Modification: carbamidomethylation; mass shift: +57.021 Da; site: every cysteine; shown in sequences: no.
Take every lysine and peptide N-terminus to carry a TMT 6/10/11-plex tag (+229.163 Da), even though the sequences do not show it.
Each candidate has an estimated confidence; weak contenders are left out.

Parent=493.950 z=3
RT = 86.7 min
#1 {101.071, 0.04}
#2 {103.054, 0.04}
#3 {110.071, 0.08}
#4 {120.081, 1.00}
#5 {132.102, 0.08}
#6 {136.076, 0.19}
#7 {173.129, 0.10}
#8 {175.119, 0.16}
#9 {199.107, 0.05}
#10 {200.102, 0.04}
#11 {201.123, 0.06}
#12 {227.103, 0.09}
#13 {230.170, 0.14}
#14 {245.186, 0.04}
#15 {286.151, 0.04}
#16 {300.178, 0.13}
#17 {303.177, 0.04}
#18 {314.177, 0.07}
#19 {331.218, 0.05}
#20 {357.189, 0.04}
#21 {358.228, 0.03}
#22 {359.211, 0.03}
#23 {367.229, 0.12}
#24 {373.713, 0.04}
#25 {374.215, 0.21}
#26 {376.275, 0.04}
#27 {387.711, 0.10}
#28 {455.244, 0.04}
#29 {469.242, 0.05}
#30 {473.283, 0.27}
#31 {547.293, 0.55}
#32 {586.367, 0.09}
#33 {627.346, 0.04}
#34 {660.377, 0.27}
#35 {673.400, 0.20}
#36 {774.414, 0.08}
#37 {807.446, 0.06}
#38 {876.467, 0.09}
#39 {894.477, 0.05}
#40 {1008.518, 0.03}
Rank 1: TTDLFSLVAQR [secure, 99%]
Elemental formula: C63[13C]4H111N16[15N]O20
Calculated mass: 1478.8296 Da
Matched intensity: 72%
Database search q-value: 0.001
Order not fixed by the main ion series: T2-D3
Matched peaks:
120.081,Imm-F
547.293,b(3)
660.377,b(4)
473.283,y(4)
374.215,y(3)
673.400,y(6)
175.119,y(1)
230.170,whole tag
173.129,SL-CO internal
586.367,y(5)
876.467,b(6)-H2O
807.446,b(5)
201.123,SL internal
331.218,b(1)
894.477,b(6)
286.151,y(2)-NH3
303.177,y(2)
357.189,y(3)-NH3
101.071,Imm-Q
200.102,AQ internal

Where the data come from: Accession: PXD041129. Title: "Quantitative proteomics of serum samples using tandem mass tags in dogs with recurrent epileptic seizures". Origin (species): Canis lupus. Sample details: material: serum. Peptides were produced with trypsin as the protease. Acquisition instrument: Q Exactive.